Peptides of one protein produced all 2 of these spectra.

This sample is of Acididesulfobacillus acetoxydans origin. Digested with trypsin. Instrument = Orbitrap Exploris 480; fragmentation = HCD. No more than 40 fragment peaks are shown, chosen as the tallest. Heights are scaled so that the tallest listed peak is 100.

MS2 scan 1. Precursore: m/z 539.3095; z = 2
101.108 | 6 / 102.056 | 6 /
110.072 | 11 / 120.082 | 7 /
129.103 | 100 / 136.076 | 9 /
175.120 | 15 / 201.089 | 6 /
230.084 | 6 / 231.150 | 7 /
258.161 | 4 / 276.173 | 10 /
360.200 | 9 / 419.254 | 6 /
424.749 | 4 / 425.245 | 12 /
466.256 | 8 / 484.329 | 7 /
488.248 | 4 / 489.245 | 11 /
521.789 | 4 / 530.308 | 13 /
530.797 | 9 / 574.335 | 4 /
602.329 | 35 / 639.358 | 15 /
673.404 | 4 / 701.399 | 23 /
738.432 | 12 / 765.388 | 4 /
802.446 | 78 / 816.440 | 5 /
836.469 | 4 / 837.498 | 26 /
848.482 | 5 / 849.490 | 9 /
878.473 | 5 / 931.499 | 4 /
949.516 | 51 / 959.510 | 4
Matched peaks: y(1)+ +R (175.120), y(3)+ +AN (360.200), y(4)+ +E (489.245), y(5)+ +I (602.329), y(6)+ +V (701.399), y(7)+ +T (802.446), y(8)+ +F (949.516), b(2)+ +KF (276.173), y(8)-H2O+ (931.499), y(8)-H2O++ (466.256), b(2)-H2O+ (258.161), a(1)+ (101.108), prec-H2O++ (530.308), prec-NH3++ (530.797), internal-EA (201.089), imm E (102.056), imm F (120.082)
Peptide: KFTVIEANR (confident, 99%)

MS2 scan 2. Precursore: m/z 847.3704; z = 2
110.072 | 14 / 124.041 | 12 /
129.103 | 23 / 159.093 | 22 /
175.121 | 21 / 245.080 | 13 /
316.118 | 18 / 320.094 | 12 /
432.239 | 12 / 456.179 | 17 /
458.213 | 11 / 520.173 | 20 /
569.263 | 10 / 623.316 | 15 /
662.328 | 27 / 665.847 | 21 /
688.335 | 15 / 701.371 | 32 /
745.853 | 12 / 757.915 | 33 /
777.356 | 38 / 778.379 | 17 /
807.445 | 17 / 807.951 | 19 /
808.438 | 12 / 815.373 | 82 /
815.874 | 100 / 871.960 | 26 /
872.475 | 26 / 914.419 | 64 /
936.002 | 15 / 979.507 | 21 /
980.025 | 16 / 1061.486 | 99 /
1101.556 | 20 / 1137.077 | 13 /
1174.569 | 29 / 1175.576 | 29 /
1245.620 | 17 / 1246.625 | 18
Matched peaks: y(1)+ +R (175.121), y(3)+ +AW (432.239), y(5)+ +TE (662.328), y(6)+ +D (777.356), y(7)+ +H (914.419), y(8)+ +F (1061.486), y(9)+ +I (1174.569), y(10)+ +A (1245.620), y(10)++ (623.316), b(3)+ +GM[+15.9949]D (320.094), b(5)+ +EA (520.173), b(5)-CH4SO+ (456.179), b(6)-CH4SO+ (569.263), prec-CH4SO++ (815.373), internal-DEA (316.118), imm H (110.072), imm W (159.093), prec-CH4SO++ 13C (815.874), y(9)+ 13C (1175.576), y(10)+ 13C (1246.625)
Peptide: GM[+15.9949]DEAIFHDTEAWR (confident, 99%)

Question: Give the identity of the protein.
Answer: Cytosolic protein (DEACI_0978, A0A8S0W9E1).

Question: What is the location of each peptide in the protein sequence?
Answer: GMDEAIFHDTEAWR (40-53), KFTVIEANR (54-62).

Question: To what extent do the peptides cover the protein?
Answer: The sequence coverage is 23 of 171 residues, equal to 13%.